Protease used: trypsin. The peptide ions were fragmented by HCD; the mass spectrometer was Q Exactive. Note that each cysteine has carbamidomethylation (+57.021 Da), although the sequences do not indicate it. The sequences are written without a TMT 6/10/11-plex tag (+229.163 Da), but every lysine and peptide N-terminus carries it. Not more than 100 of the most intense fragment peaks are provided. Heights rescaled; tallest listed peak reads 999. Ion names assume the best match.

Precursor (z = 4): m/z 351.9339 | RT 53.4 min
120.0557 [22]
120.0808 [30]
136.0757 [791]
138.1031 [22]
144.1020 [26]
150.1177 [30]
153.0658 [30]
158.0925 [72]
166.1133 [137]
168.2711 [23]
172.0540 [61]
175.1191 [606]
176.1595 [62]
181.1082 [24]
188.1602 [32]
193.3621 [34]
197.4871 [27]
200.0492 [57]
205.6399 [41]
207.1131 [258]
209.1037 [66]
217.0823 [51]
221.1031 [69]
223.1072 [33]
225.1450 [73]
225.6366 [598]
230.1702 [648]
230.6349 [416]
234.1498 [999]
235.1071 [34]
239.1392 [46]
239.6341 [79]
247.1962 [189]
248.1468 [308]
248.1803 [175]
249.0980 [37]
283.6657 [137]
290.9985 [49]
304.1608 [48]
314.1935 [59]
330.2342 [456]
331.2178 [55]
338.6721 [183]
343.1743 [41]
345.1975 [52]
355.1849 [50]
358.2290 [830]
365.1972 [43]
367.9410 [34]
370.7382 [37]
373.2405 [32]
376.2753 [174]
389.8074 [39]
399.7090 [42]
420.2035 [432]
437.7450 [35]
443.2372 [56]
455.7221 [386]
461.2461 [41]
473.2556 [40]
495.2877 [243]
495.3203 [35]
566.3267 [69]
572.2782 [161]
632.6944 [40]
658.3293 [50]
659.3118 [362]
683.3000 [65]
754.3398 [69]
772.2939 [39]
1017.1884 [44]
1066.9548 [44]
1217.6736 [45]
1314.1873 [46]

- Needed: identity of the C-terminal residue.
  R = arginine.

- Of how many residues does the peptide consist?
  Residue count: 9.

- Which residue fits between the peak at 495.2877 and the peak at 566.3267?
  The observed gap, 71.0390, agrees with the residue mass of alanine (A), 71.0371.

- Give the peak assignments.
  175.1191	y1 +R
331.2178	y2 +R
166.1133	y2++
230.6349	y3++ +E
338.6721	y5++ +SE
420.2035	y6++ +Y
455.7221	y7++ +A
358.2290	b1 +Q
495.2877	b2 +H
248.1468	b2++
566.3267	b3 +A
283.6657	b3++
365.1972	b4++ +Y
158.0925	y1-NH3
314.1935	y2-NH3
443.2372	y3-NH3
572.2782	y4-NH3
658.3293	y5-H2O
659.3118	y5-NH3
239.1392	b2-H2O++
239.6341	b2-NH3++
399.7090	b5-H2O++
330.2342	a1
181.1082	int(HA-CO)
207.1131	int(AY-CO)
209.1037	int(HA)
217.0823	int(SE)
235.1071	int(AY)
136.0757	Y immonium
230.1702	intact tag

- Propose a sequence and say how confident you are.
  QHAYSEERR
Posterior probability: 99%

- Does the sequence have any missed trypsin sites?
  1: after R8.

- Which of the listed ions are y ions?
  y1, y2, y3, y5, y6 and y7.

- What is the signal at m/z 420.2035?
  m/z 420.2035 = y6++; the last 6 residues (YSEERR), charge 2+.

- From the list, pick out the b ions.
  b1, b2, b3 and b4.